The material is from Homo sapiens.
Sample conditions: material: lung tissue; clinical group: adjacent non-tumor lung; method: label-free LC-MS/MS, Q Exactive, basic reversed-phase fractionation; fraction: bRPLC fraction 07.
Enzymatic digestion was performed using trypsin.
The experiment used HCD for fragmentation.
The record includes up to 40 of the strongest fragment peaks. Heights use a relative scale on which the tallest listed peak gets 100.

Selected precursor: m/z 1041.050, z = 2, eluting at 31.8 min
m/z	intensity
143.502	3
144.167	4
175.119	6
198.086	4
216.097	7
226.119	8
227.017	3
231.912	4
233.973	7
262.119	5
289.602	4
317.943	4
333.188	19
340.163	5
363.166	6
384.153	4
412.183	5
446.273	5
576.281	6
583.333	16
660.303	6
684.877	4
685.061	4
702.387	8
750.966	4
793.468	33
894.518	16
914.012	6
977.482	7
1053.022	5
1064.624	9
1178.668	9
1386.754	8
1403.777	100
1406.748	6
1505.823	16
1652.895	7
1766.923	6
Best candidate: GASVNFTPQNGITPLHIASR via the M+1 peak
Posterior probability: 90%
Elemental formula: C91H146N28O28; Calculated monoisotopic mass: 2079.0861 Da; Intensity explained: 74%; Protein match: Ankyrin-1 (ANK1, P16157); Species: Homo sapiens; Residues whose order the peaks leave open: G1-S3, V4-F6, P8-Q9, G11-I12, P14-L15, A18-S19
Peak identities: y13+ (1403.777); y7+ (793.468); y3+ (333.188); y5+ (583.333); y8+ (894.518); y10+ (1064.624); y11+ (1178.668); internal PQ (226.119); y13-NH3+ (1386.754); y13++ (702.387); b3+ (216.097); internal NFT (363.166); y1+ (175.119); b7-NH3+ (660.303); b6+ (576.281); y4+ (446.273); internal NF (262.119); b5-NH3+ (412.183); internal PQN (340.163); b3-H2O+ (198.086)